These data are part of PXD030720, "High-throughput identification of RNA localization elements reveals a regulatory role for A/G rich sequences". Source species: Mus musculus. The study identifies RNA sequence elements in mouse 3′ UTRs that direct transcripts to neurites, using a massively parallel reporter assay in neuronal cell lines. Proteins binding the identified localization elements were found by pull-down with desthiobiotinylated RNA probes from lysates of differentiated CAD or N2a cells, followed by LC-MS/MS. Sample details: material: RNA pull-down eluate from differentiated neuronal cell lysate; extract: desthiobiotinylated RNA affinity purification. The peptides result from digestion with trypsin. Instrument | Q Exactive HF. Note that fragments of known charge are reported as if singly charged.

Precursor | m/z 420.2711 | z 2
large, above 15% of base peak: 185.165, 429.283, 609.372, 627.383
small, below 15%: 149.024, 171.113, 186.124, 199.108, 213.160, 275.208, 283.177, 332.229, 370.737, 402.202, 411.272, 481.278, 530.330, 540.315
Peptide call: VIPTPGKK
P(correct): 99%
PTMs: none; Elemental formula: C39H70N10O10; Calculated monoisotopic mass: 838.5276 Da; Precursor mass error: +0.0 ppm; Share of listed intensity explained: 95%; Source protein: Nucleolin (Ncl, P09405); Measured neutral mass: 838.528 Da; Stretches of unproven order: none
Interpreted peaks:
* 171.113 = int. PT-CO
* 185.165 = a2+
* 186.124 = int. GK
* 199.108 = int. PT
* 213.160 = b2+
* 275.208 = y2+
* 283.177 = int. PGK
* 332.229 = y3+
* 370.737 = y7++
* 411.272 = y4-H2O+
* 429.283 = y4+
* 481.278 = int. PTPGK
* 530.330 = y5+
* 609.372 = y6-H2O+
* 627.383 = y6+